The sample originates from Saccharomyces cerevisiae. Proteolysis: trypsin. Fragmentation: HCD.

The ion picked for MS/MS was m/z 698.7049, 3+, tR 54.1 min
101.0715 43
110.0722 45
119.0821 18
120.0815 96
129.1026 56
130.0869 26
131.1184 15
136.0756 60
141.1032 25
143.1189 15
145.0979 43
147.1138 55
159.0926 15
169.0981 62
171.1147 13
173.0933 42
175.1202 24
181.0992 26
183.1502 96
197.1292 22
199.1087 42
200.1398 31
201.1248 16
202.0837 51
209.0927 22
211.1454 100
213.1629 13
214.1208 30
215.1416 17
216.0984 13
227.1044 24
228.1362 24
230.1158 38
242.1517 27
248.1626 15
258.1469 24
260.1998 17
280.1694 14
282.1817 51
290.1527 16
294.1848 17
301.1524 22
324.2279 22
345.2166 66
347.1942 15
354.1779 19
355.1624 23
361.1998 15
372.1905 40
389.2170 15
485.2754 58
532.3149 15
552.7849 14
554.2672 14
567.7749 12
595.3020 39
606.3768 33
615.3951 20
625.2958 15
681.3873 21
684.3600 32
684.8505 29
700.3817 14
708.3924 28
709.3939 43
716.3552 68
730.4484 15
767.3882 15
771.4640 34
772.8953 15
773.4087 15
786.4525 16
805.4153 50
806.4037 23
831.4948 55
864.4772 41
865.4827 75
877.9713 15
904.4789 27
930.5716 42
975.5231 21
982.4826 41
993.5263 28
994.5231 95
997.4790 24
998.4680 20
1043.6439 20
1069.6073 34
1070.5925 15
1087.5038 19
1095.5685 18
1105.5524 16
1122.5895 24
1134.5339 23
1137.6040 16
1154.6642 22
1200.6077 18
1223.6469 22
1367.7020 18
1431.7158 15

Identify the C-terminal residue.
Lysine (K)

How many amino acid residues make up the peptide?
It has 19 residues.

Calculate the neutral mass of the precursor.
From (m/z − 1.00728) × 3 we get 2093.093 Da.

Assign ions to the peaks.
immonium H 110.07, y1-H2O 129.10, y1-NH3 130.09, immonium Y 136.08, y1 147.11, a2 199.11, b2-H2O 209.09, b2 227.10, y2 248.16, y3 345.22, b5-H2O 532.31, y10^2 567.77, y13-CH4SO^2 684.36, y13^2 716.36, y14^2 772.90, y16^2 877.97, y9 997.48, y10 1134.53, y13-CH4SO 1367.70, y13 1431.72

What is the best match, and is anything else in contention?
EPIPIIPTVHYN(deam)M(ox)GGIPTK [0.90]

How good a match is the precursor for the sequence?
Calculation gives m/z 698.7028, hence an error of +2.9 ppm.

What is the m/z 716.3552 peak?
The peak at m/z 716.3552 belongs to y13^2, i.e. the last 13 residues (PTVHYNMGGIPTK), charge 2+.